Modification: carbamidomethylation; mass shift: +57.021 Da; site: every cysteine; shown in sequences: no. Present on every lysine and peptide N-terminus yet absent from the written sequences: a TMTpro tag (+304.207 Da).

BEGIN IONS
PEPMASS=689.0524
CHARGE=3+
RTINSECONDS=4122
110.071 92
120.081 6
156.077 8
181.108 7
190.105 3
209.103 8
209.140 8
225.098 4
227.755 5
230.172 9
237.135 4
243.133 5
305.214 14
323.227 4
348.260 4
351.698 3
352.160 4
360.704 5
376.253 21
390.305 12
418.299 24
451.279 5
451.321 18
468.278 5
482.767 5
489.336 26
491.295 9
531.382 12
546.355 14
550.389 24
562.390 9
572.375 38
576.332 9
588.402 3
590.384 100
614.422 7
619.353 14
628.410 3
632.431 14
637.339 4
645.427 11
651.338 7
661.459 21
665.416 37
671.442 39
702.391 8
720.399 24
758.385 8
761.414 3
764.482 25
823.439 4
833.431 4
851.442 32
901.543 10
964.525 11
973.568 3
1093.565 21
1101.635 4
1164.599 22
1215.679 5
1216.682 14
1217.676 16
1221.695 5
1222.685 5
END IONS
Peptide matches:
1. WQTMIEAHVDVK	0.99
Monoisotopic mass: 2064.1323 Da; Matched intensity: 47%; Backbone bonds with an ion: 11 of 11; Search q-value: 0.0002; Protein match: Small ribosomal subunit protein eS1 (RPS3A, P61247); Residues: 117-128; Protein's organism: Homo sapiens
Annotated peaks: imm(H) = 110.071; internal AH-CO = 181.108; internal AH = 209.103; internal HV-CO = 209.140; internal HV = 237.135; internal IE = 243.133; cleaved tag = 305.214; internal HVD = 352.160; y(5)^2 = 451.279; y(1) = 451.321; b(1) = 491.295; y(2) = 550.389; b(2) = 619.353; b(8)^2 = 651.338; y(3) = 665.416; b(3)-H2O = 702.391; b(3) = 720.399; b(10)^2 = 758.385; y(4) = 764.482; b(4)-H2O = 833.431; b(4) = 851.442; y(5) = 901.543; b(5) = 964.525; b(6) = 1093.565; y(7) = 1101.635; b(7) = 1164.599

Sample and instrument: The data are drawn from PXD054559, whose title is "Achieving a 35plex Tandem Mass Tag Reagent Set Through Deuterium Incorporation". Sample from Homo sapiens. Conditions of this sample: material: cells. Enzyme: trypsin. Fragmentation used: HCD.